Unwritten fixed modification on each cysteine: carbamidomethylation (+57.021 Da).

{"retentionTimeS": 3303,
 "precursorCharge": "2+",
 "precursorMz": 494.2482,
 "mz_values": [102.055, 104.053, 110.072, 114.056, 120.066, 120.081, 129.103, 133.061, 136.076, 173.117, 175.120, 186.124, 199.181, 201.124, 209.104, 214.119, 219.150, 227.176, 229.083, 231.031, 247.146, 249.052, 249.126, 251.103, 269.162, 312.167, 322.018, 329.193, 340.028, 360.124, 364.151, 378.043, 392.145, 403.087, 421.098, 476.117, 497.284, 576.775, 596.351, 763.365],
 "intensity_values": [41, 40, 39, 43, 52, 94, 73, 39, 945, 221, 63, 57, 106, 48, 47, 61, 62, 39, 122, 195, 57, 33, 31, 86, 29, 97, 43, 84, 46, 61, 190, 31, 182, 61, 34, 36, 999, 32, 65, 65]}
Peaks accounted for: 175.120 y1 +R | 329.193 y3 +PG | 497.284 y5 +PA | 596.351 y6 +V | 114.056 b1 +[Acetyl]-A | 229.083 b2 +D | 392.145 b3 +Y | 312.167 y3-NH3 | 364.151 a3 | 136.076 immonium Y
Candidate peptides:
1. [Acetyl]-ADYVPAPGR (0.99)
Modified residues: acetylation on the N-terminus | Calculated monoisotopic mass: 986.4821 Da | Mass error: -0.3 ppm | Matched intensity: 60% | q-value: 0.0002 | Precursor neutral mass: 986.482 Da | Order not fixed by the main ion series: P5-A6, P7-G8

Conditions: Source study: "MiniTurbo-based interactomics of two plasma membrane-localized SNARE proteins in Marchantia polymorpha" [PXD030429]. The sample material stems from Marchantia polymorpha. The study sets up miniTurbo-based proximity biotin labelling in the liverwort Marchantia polymorpha, using the plasma membrane SNARE proteins MpSYP12A and MpSYP13B as baits. Streptavidin pulldowns are compared with a Myc co-immunoprecipitation approach to identify candidate interactors of each SNARE. Streptavidin or Myc-Trap pulldown, on-bead trypsin digestion, stage-tip desalting; nanoLC C18 (EASY-nLC) coupled to Q Exactive (Plus), DDA Top10/Top15 HCD. The enzyme used for digestion was trypsin. Spectra were acquired by HCD fragmentation; the instrument was Q Exactive.